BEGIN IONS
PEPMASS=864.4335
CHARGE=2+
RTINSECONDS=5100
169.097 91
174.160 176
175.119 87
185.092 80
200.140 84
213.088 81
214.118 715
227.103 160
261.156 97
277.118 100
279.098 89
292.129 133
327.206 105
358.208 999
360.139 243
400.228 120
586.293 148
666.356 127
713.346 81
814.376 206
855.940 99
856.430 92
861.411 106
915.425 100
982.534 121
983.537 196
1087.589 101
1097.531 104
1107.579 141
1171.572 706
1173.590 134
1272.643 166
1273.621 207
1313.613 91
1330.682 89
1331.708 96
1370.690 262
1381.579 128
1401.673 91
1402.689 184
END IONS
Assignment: VNIETPNVNM[Oxidation]EIPGGK
How sure: probable
Mods: oxidation on M10
Calculated mass: 1726.8560 Da
Share of listed intensity explained: 46%
Bond coverage: 7 of 15
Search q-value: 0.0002
Order not fixed by the main ion series: V1-N2, P6-V8, N9-I12, G14-K16
Ion assignments: b2 214.118, y3 261.156, b3 327.206, y4 358.208, y11^2+ 586.293, y8 861.411, y11-CH4SO 1107.579, y11 1171.572, y12 1272.643, y13 1401.673

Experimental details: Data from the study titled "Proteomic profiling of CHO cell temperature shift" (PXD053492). The sample material stems from Cricetulus griseus. Experimental condition: strain: CHO-K1 (monoclonal antibody producing); material: cells; medium: SFM-II; treatment: temperature shift to 31 °C. The protease used was trypsin. The mass spectrometer used was Orbitrap Eclipse, with HCD as the fragmentation method.